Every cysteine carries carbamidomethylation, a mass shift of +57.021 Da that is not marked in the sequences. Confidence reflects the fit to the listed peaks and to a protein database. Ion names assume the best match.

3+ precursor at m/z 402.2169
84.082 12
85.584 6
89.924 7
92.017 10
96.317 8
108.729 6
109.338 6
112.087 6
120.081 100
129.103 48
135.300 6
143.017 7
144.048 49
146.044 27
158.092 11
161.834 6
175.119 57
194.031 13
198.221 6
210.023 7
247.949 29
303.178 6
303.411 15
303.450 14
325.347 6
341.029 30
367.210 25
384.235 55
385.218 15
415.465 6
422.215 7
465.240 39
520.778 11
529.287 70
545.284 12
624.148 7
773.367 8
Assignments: 175.119 y1 +R, 303.178 y2 +Q, 545.284 y4 +NQ, 773.367 y6 +PM, 465.240 y7²⁺ +R, 529.287 y8²⁺ +K, 158.092 y1-NH3, 520.778 y8-NH3²⁺, 84.082 imm K-NH3, 112.087 imm R-NH3, 120.081 imm F
Sequence: FKRPMNQQR [0.99]
Chemical formula: C51H85N19O13S; Monoisotopic mass: 1203.6295 Da; Precursor error: -0.5 ppm; Explained intensity: 44%; Organism: Drosophila virilis; Observed mass: 1203.629 Da; Residues the ladder does not order: P4-M5, N6-Q7

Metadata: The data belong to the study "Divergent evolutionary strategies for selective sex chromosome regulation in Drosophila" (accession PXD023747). Source species: Drosophila virilis. Recorded for this sample: treatment: FLAG pull-down of MSL2vir-FLAG; extract: anti-FLAG affinity purification, on-bead tryptic digest. For digestion, trypsin was used. Fragment spectra were generated by HCD and measured on Q Exactive HF.